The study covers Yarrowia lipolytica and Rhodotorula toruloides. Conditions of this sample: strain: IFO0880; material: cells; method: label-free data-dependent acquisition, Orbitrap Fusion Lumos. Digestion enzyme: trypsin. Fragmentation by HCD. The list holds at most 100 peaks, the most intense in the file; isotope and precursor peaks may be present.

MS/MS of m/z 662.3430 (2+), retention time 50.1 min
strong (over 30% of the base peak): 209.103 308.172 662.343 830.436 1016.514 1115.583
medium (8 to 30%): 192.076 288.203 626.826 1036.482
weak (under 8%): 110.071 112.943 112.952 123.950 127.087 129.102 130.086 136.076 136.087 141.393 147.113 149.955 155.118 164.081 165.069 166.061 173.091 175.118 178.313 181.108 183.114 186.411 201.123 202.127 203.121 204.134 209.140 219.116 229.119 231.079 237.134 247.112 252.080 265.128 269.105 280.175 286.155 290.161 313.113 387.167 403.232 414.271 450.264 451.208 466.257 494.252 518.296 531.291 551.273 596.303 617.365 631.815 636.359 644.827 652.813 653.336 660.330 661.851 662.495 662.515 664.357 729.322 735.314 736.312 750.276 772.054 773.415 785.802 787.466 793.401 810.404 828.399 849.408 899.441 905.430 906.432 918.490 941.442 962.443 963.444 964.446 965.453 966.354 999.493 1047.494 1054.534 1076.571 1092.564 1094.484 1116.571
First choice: AHVWGIEQDLR, 99%
Elemental formula: C59H90N18O17
Calculated monoisotopic mass: 1322.6731 Da
Precursor mass error: -1.3 ppm
Explained intensity: 81%
Bonds covered: 10 of 10
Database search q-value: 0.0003
Peak labels: 1016.514 is y8 | 209.103 is b2 | 1115.583 is y9 | 308.172 is b3 | 662.343 is prec++ | 830.436 is y7 | 288.203 is y2 | 626.826 is y10++ | 1036.482 is b9 | 181.108 is a2 | 660.330 is y5 | 201.123 is internal DL-CO | 494.252 is b4 | 773.415 is y6 | 664.357 is b6 | 551.273 is b5 | 110.071 is imm(H) | 531.291 is y4 | 237.134 is internal HV | 175.118 is y1 | 290.161 is b3-H2O | 653.336 is prec-H2O++ | 209.140 is internal HV-CO | 229.119 is internal DL | 466.257 is a4 | 999.493 is y8-NH3 | 636.359 is a6 | 403.232 is y3 | 793.401 is b7 | 286.155 is internal VW | 280.175 is a3 | 202.127 is internal DL-CO isotope